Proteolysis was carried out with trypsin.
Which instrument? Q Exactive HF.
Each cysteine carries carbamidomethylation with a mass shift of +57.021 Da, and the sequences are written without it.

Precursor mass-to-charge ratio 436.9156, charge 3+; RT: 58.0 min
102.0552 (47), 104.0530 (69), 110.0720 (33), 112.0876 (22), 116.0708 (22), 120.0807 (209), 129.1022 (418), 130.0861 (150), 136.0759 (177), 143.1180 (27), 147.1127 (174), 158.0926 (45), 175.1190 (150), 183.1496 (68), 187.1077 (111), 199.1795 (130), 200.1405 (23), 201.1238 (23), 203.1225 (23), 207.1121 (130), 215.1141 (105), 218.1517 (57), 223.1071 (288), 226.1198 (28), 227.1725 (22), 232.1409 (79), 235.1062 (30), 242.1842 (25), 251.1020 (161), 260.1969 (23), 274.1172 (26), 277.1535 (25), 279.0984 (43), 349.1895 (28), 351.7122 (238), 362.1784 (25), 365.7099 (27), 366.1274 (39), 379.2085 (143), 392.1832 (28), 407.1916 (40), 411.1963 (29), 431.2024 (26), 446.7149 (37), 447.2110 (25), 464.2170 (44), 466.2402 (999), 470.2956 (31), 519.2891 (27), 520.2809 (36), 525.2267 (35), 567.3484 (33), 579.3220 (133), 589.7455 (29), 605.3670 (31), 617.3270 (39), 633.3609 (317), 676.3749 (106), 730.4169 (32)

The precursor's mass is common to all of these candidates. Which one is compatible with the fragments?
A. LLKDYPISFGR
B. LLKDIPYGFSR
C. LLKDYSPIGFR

LLKDYPISFGR, option A. Matched b and y ions: 11 for A, 4 for B and 6 for C.

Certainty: 0.99
Peak labels: imm R-NH3 = 112.09 | imm F = 120.08 | imm Y = 136.08 | y1-NH3+ = 158.09 | y1+ = 175.12 | a2+ = 199.18 | internal IS = 201.12 | internal SF-CO = 207.11 | y2-NH3+ = 215.11 | b2+ = 227.17 | y2+ = 232.14 | internal SF = 235.11 | internal LK = 242.18 | internal DY-CO = 251.10 | internal DY = 279.10 | y3-NH3+ = 362.18 | b6++ = 365.71 | y3+ = 379.21 | internal KDY = 407.19 | y4+ = 466.24 | b4+ = 470.30 | y5+ = 579.32 | a5+ = 605.37 | b5+ = 633.36 | y6+ = 676.37 | b6+ = 730.42